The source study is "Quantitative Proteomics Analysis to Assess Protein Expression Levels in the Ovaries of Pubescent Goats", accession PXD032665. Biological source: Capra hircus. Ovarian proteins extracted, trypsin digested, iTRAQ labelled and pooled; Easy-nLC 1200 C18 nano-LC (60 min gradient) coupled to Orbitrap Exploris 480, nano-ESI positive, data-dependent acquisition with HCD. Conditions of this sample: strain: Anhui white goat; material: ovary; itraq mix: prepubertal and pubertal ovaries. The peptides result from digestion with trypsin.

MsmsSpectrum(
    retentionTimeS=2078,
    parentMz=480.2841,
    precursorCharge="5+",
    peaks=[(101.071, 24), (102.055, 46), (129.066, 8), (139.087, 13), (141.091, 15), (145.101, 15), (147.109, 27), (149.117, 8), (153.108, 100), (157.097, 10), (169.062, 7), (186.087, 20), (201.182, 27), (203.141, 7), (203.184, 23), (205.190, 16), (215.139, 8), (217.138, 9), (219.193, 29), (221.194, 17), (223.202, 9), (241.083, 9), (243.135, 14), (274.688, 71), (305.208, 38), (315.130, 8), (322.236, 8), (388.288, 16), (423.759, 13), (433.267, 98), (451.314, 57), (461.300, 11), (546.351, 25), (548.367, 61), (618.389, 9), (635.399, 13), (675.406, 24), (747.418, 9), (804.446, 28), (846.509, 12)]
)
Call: [iTRAQ8plex]-QIEELK[iTRAQ8plex]GQEVSPK[iTRAQ8plex] (confidence 99%)
Modifications: an iTRAQ 8-plex tag on the N-terminus, an iTRAQ 8-plex tag on K6 and an iTRAQ 8-plex tag on K13 | Theoretical neutral mass: 2396.4043 Da | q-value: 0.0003 | Residues whose order the peaks leave open: E3-V10
Peak annotations: [(101.071, "immonium Q"), (102.055, "immonium E"), (186.087, "internal GQ"), (215.139, "internal IE-CO"), (243.135, "internal IE"), (274.688, "y2++"), (305.208, "tag ion"), (315.130, "internal GQE"), (433.267, "b1"), (451.314, "y1"), (546.351, "b2"), (548.367, "y2"), (635.399, "y3")]